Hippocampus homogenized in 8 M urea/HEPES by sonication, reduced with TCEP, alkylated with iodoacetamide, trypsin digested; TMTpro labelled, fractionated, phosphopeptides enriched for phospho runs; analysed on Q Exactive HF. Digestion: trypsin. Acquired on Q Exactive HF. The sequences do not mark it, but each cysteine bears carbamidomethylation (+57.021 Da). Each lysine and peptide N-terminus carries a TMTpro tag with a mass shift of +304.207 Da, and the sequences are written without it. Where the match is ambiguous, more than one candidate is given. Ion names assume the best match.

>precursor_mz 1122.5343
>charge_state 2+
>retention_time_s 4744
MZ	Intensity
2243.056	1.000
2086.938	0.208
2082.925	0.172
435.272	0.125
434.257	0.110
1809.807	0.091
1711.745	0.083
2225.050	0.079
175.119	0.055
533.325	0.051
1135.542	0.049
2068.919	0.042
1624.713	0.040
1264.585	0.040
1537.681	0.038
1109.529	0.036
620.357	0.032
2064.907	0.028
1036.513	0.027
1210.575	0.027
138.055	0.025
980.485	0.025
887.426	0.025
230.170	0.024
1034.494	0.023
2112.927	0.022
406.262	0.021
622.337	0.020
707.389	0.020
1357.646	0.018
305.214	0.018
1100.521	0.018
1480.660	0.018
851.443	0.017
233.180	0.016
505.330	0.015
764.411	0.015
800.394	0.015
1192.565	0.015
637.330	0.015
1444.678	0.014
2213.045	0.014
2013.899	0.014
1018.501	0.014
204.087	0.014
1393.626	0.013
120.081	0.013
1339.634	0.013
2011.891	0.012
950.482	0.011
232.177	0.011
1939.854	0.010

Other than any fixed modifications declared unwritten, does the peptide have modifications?
Modifications to report: none.

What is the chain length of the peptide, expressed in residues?
Length: 17 residues.

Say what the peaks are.
175.119: y1
435.272: y3
637.330: y5
800.394: y6
887.426: y7
1034.494: y8
1135.542: y9
1264.585: y10
1393.626: y11
1480.660: y12
1537.681: y13
1624.713: y14
1711.745: y15
434.257: b1
533.325: b2
620.357: b3
707.389: b4
764.411: b5
851.443: b6
980.485: b7
1109.529: b8
1210.575: b9
1357.646: b10
1444.678: b11
1809.807: b14
1192.565: b9-H2O
1339.634: b10-H2O
406.262: a1
505.330: a2
120.081: immonium F
305.214: intact tag

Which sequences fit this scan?
* EVSSGSEETFSYSDFLR, secure

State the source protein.
Allograft inflammatory factor 1 (Aif1, P55009), residues 92 to 108 (other genes whose proteins hold it: 1).

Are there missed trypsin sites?
There are none.

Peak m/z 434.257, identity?
Assignment for m/z 434.257: b1, i.e. the first residue (E), charge 1+.

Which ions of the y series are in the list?
y1, y3, y5, y6, y7, y8, y9, y10, y11, y12, y13, y14 and y15.